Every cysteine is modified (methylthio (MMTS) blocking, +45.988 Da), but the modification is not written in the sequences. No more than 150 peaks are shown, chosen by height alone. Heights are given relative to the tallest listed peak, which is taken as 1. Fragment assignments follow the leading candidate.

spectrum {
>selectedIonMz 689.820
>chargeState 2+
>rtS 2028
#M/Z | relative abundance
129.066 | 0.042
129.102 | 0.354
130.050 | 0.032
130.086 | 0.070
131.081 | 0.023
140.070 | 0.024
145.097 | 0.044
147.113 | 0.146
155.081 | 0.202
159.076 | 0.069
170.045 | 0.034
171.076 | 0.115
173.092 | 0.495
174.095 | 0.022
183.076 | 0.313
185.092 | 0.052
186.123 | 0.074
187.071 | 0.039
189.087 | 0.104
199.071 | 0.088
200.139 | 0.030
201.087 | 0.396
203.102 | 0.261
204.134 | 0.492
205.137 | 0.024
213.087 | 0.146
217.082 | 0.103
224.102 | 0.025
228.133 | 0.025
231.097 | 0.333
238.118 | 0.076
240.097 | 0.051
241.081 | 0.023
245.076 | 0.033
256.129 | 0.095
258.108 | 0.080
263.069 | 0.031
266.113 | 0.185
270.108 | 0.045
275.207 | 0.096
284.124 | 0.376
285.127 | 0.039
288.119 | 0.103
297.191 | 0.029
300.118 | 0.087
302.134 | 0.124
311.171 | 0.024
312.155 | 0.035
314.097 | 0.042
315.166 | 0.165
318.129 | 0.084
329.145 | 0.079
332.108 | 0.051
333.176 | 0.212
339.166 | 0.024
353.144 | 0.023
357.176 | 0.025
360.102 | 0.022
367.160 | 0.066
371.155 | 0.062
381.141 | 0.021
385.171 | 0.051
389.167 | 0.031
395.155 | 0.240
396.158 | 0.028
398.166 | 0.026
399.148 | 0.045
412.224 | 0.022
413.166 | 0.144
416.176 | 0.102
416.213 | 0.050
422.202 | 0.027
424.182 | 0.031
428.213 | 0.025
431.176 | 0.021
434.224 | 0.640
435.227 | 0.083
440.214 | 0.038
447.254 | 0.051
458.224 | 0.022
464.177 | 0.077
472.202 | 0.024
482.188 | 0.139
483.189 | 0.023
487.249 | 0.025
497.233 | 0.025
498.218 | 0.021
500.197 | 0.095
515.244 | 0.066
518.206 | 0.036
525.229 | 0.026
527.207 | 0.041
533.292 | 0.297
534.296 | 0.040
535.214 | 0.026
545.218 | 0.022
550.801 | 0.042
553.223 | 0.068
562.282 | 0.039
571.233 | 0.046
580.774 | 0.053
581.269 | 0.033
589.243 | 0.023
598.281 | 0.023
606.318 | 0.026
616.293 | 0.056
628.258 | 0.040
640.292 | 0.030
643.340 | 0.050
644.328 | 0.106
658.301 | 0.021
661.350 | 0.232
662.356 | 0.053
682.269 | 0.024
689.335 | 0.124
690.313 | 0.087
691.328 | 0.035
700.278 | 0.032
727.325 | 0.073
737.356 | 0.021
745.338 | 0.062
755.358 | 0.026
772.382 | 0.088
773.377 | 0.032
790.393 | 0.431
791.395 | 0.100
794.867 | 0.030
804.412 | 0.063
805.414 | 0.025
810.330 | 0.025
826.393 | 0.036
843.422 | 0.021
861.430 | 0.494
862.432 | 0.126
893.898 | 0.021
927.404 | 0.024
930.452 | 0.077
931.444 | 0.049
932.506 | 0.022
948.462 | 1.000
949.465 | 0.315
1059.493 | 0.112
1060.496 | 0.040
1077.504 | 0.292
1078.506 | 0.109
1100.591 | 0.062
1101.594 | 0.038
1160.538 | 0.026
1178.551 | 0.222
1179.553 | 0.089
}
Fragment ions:
- 129.102: y1-H2O
- 130.086: y1-NH3
- 131.081: int SA-CO
- 147.113: y1
- 159.076: int SA
- 173.092: a2
- 174.095: a2 iso1
- 183.076: b2-H2O
- 186.123: y2-H2O
- 187.071: int EG
- 189.087: int ES-CO
- 199.071: int ES-H2O
- 200.139: int QV-CO
- 201.087: b2
- 203.102: int TE-CO
- 204.134: y2
- 205.137: y2 iso1
- 213.087: int TE-H2O
- 217.082: int ES
- 228.133: int QV
- 231.097: int TE
- 240.097: int EQ-H2O
- 258.108: int EQ
- 270.108: int ESA-H2O
- 284.124: b3-H2O
- 285.127: b3-H2O iso1
- 288.119: int ESA
- 300.118: int TES-H2O
- 302.134: b3
- 315.166: y3-H2O
- 318.129: int TES
- 329.145: int AEQ
- 333.176: y3
- 339.166: int EQV-H2O
- 357.176: int EQV
- 389.167: int ATES
- 413.166: b4-H2O
- 416.176: int SAEQ
- 416.213: y4-H2O
- 428.213: int AEQV
- 431.176: b4
- 434.224: y4
- 435.227: y4 iso1
- 458.224: int EQVT
- 500.197: b5-H2O
- 518.206: b5
- 533.292: y5
- 534.296: y5 iso1
- 571.233: b6-H2O
- 580.774: y11-H2O^2+
- 589.243: b6
- 616.293: y12-H2O^2+
- 643.340: y6-H2O
- 644.328: y6-NH3
- 661.350: y6
- 662.356: y6 iso1
- 700.278: b7-H2O
- 772.382: y7-H2O
- 790.393: y7
- 791.395: y7 iso1
- 843.422: y8-H2O
- 861.430: y8
- 862.432: y8 iso1
- 927.404: b9-H2O
- 930.452: y9-H2O
- 931.444: y9-NH3
- 948.462: y9
- 949.465: y9 iso1
- 1059.493: y10-H2O
- 1060.496: y10-H2O iso1
- 1077.504: y10
- 1078.506: y10 iso1
- 1160.538: y11-H2O
- 1178.551: y11
- 1179.553: y11 iso1
Suggested sequence: EATESAEQVTEGK
ID confidence: 99%
Mods: none
Elemental formula: C55H91N15O26
Calculated monoisotopic mass: 1377.6260 Da
Matched intensity: 75%
Backbone bonds with an ion: 11 of 12
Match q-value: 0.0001
Precursor neutral mass: 1377.625 Da

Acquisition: The biological source of the sample is Marchantia polymorpha. Digestion of the proteins employed trypsin. The instrument in this experiment was Orbitrap Exploris 480; ions were fragmented by HCD.